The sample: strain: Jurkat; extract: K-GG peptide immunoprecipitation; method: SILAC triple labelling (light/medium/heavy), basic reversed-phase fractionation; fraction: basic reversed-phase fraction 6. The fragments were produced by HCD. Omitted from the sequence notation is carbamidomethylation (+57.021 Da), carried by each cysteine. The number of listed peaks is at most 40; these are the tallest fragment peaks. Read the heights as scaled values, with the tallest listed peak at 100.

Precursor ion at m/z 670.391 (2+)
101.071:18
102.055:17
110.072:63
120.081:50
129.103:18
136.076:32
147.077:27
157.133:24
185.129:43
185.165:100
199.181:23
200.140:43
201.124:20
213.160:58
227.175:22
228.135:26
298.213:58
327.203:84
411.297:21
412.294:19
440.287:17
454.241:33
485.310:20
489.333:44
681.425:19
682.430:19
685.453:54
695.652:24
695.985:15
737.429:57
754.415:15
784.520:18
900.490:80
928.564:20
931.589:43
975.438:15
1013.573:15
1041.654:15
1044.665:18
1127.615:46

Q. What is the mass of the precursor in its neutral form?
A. 1338.767 Da, calculated as (m/z − 1.00728) × 2.

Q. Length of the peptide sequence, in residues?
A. 12 residues long.

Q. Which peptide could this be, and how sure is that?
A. LVNLYGLLHGLQ, 99%

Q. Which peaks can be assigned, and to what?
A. 185.165 is a2, 327.203 is b3, 900.490 is y8, 110.072 is immonium H, 213.160 is b2, 737.429 is y7, 1127.615 is y10, 200.140 is NL-CO internal, 454.241 is y4, 136.076 is immonium Y, 147.077 is y1, 228.135 is NL internal, 199.181 is LL-CO internal, 227.175 is LL internal, 412.294 is a4, 101.071 is immonium Q, 440.287 is b4, 1013.573 is y9

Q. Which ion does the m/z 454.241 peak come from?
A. Peak at m/z 454.241, assigned y4: the last 4 residues (HGLQ), charge 1+.

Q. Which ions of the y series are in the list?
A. y1, y4, y7, y8, y9 and y10.